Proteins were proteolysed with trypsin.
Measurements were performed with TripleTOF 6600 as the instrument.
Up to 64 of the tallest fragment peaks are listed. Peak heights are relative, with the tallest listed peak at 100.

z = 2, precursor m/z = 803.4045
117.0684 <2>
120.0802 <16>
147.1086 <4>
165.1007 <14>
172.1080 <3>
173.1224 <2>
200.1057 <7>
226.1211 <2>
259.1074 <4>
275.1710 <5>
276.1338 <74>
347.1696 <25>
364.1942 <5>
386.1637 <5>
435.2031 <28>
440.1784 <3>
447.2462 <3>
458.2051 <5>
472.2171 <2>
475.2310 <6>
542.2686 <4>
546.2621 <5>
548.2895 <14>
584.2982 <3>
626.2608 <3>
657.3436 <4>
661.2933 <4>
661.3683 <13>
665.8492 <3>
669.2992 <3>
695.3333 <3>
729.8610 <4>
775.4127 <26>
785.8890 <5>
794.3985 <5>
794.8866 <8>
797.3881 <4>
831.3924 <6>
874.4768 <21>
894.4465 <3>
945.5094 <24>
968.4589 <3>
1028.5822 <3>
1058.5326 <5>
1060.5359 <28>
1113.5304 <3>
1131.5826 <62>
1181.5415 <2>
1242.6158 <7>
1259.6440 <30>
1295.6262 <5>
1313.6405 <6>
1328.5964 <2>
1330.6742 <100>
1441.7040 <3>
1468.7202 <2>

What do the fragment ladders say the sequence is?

Precursor at m/z 803.4045 and 2+, hence neutral mass 1604.794 Da.

Start at 19.018 (water plus a proton) and follow the y series from the C-terminus:
y? 275.1710: +256.1532 = tentatively K + Q, order unknown
y? 435.2031: +160.0321 = C(+57.02)
y? 548.2895: +113.0864 = L/I
y? 661.3683: +113.0788 = L/I
y? 775.4127: +114.0444 = N
y? 874.4768: +99.0641 = V
y? 945.5094: +71.0326 = A
y? 1060.5359: +115.0265 = D
y? 1131.5826: +71.0467 = A
y? 1259.6440: +128.0614 = Q
y? 1330.6742: +71.0302 = A
MH+ - last y ion: 275.13 = tentatively F + Q, or K + M(+15.99), order unknown

Here is the b series, read from the N-terminus and starting from a proton (1.007):
b2 276.1338: +275.1265 = tentatively F + Q, or K + M(+15.99), order unknown
b3 347.1696: +71.0358 = A
b4 475.2310: +128.0614 = Q
b5 546.2621: +71.0311 = A
b6 661.2933: +115.0312 = D
b8 831.3924: +170.0991 = tentatively A + V, or G + L/I, order unknown
b10 1058.5326: +227.1402 = tentatively A + R, or L/I + N, or Q + V, order unknown

Sequence with mass gaps: {275.1265}AQADAVNLLC[Carbamidomethyl]{256.1532}. Read L as L or I.

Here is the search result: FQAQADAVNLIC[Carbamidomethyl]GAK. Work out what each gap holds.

- FQ: calculated 275.127, observed 275.1265
- GAK: calculated 256.154, observed 256.1532
The whole peptide comes to 1604.798 Da, against 1604.794 measured.

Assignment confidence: 99%
Interpreted peaks: Imm-F (120.08), b2-NH3 (259.11), y3 (275.17), b2 (276.13), b3 (347.17), internal AQAD (386.16), y4 (435.20), b4-NH3 (458.21), b4 (475.23), b5 (546.26), y5 (548.29), b6 (661.29), y6 (661.37), y13++ (665.85), y14++ (729.86), y7 (775.41), parent-H2O++ (794.40), parent-NH3++ (794.89), b8 (831.39), y8 (874.48), y9 (945.51), b10 (1058.53), y10 (1060.54), y11 (1131.58), y12-NH3 (1242.62), y12 (1259.64), b12-H2O (1313.64), y13 (1330.67), b14-H2O (1441.70)